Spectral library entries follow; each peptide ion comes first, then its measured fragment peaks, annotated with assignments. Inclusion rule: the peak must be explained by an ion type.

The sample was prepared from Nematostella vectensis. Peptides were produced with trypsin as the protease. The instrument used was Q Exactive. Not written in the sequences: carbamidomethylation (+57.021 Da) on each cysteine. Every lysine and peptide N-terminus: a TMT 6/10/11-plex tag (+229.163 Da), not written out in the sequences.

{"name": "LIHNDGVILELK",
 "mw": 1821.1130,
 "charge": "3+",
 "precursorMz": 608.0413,
 "mass": [102.054, 110.070, 199.178, 215.136, 227.173, 230.074, 230.167, 243.131, 252.106, 287.095, 315.256, 343.250, 345.214, 356.214, 367.132, 376.271, 424.153, 428.338, 431.237, 456.333, 489.354, 565.395, 593.390, 600.385, 618.395, 707.431, 731.477, 804.445, 822.457, 844.560, 851.484, 862.451, 879.478, 950.551, 960.534, 978.545, 1000.643, 1063.633, 1091.627],
 "ab": [108, 1617, 590, 326, 322, 508, 1649, 280, 117, 386, 222, 1050, 102, 104, 101, 2932, 153, 247, 299, 1925, 2837, 535, 2328, 457, 2822, 1509, 2703, 208, 3687, 1301, 257, 898, 10000, 4553, 119, 2852, 116, 112, 397],
 "ion": ["immonium E", "immonium H", "internal IL-CO", "internal LE-CO", "internal IL", "internal ND", "intact tag", "internal LE", "internal HN", "internal NDG", "a1", "b1", "b4-H2O++", "internal ILE", "internal HND", "y1", "internal HNDG", "a2", "b6-H2O++", "b2", "y2", "a3", "b3", "y3-H2O", "y3", "b4", "y4", "b5-H2O", "b5", "y5", "a6", "b6-NH3", "b6", "a7", "b7-H2O", "b7", "y7", "a8", "b8"]}
How sure: 0.99

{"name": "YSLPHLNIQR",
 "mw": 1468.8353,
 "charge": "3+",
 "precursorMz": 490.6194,
 "mass": [101.071, 110.071, 112.087, 136.075, 158.092, 175.119, 200.138, 207.123, 228.134, 230.169, 235.118, 251.149, 286.149, 303.176, 390.725, 393.232, 399.234, 416.260, 452.266, 462.253, 480.264, 513.277, 527.795, 530.302, 565.352, 575.338, 593.347, 643.385, 690.401, 780.445, 799.465, 827.456, 877.497],
 "ab": [386, 7616, 823, 2016, 930, 6650, 419, 960, 781, 5718, 1193, 373, 967, 594, 890, 1133, 337, 426, 337, 675, 5099, 603, 689, 3579, 1599, 792, 10000, 5308, 684, 1796, 1171, 1963, 2115],
 "ion": ["immonium Q", "immonium H", "immonium R-NH3", "immonium Y", "y1-NH3", "y1", "internal LN-CO", "internal PH-CO", "internal LN", "intact tag", "internal PH", "internal HL", "y2-NH3", "y2", "y6++", "b1", "y3-NH3", "y3", "a2", "b2-H2O", "b2", "y4-NH3", "b7++", "y4", "a3", "b3-H2O", "b3", "y5", "b4", "y6", "a5", "b5", "y7"]}
How sure: 0.99

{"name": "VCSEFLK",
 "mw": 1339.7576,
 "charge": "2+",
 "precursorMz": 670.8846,
 "mass": [120.081, 133.042, 230.169, 248.069, 301.242, 329.237, 376.274, 377.111, 461.273, 489.267, 489.358, 524.177, 548.305, 576.299, 636.426, 677.346, 687.329, 705.340, 765.468, 824.414, 852.409, 852.498, 937.500, 965.492, 994.522, 995.505, 1012.529],
 "ab": [512, 210, 10000, 197, 2773, 3025, 4021, 335, 390, 1152, 1508, 185, 349, 635, 1923, 751, 172, 2502, 688, 680, 2467, 1340, 362, 1659, 168, 160, 3052],
 "ion": ["immonium F", "immonium C(cam)", "intact tag", "internal CS", "a1", "b1", "y1", "internal CSE", "a2", "b2", "y2", "internal CSEF", "a3", "b3", "y3", "a4", "b4-H2O", "b4", "y4", "a5", "b5", "y5", "a6", "b6", "y6-H2O", "y6-NH3", "y6"]}
How sure: 0.99

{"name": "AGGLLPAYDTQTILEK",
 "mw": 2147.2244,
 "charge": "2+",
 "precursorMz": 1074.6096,
 "mass": [136.074, 169.095, 228.132, 230.167, 273.208, 301.204, 358.224, 376.271, 415.245, 447.182, 500.333, 505.312, 528.328, 613.416, 618.395, 641.410, 676.285, 731.477, 738.462, 809.499, 832.523, 960.584, 972.561, 1061.628, 1087.585, 1176.652, 1188.635, 1316.694, 1339.712, 1399.718, 1410.747, 1417.730, 1489.790, 1507.802, 1530.824, 1620.876, 1643.902, 1772.935, 1848.009],
 "ab": [457, 369, 291, 6304, 877, 1436, 806, 4131, 2661, 813, 3486, 2136, 10000, 2179, 3232, 9604, 493, 1179, 308, 1149, 1149, 429, 538, 2286, 1721, 1077, 359, 469, 998, 287, 520, 782, 661, 6226, 422, 714, 526, 510, 447],
 "ion": ["immonium Y", "internal PA", "internal GGL", "intact tag", "a1", "b1", "b2", "y1", "b3", "internal PAYD", "a4", "y2", "b4", "a5", "y3", "b5", "internal PAYDTQ", "y4", "b6", "b7", "y5", "y6", "b8", "y7", "b9", "y8", "b10", "b11", "y9", "b12-H2O", "y10", "b12", "y11-H2O", "y11", "b13", "y12", "b14", "b15", "y15"]}
How sure: 0.99

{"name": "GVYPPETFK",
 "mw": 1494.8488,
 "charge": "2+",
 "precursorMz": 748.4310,
 "mass": [120.081, 136.075, 230.169, 287.190, 358.264, 376.274, 386.258, 474.272, 521.326, 523.342, 549.322, 624.390, 850.482, 947.536, 1110.597],
 "ab": [2159, 970, 10000, 1147, 1360, 2783, 2262, 726, 964, 432, 2200, 692, 1017, 2847, 536],
 "ion": ["immonium F", "immonium Y", "intact tag", "b1", "a2", "y1", "b2", "y6++", "a3", "y2", "b3", "y3", "y5", "y6", "y7"]}
How sure: 0.99

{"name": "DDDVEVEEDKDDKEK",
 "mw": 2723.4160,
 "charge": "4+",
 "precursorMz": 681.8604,
 "mass": [102.055, 230.169, 345.196, 376.274, 460.222, 505.318, 575.248, 674.317, 775.366, 803.358, 862.573, 902.427, 977.599, 1031.469, 1092.629, 1160.511, 1275.539, 1449.884, 1564.909, 1693.956, 1747.822, 1822.995, 1862.847, 1922.061, 2051.103, 2150.176, 2265.187, 2380.219],
 "ab": [1027, 10000, 1461, 2517, 2421, 696, 5913, 2006, 611, 3506, 9419, 1041, 6963, 1019, 681, 634, 2405, 8545, 2465, 2130, 3560, 1261, 2783, 3235, 1015, 2284, 807, 808],
 "ion": ["immonium E", "intact tag", "b1", "y1", "b2", "y2", "b3", "b4", "a5", "b5", "y3", "b6", "y4", "b7", "y5", "b8", "b9", "y6", "y7", "y8", "b11", "y9", "b12", "y10", "y11", "y12", "y13", "y14"]}
How sure: 0.99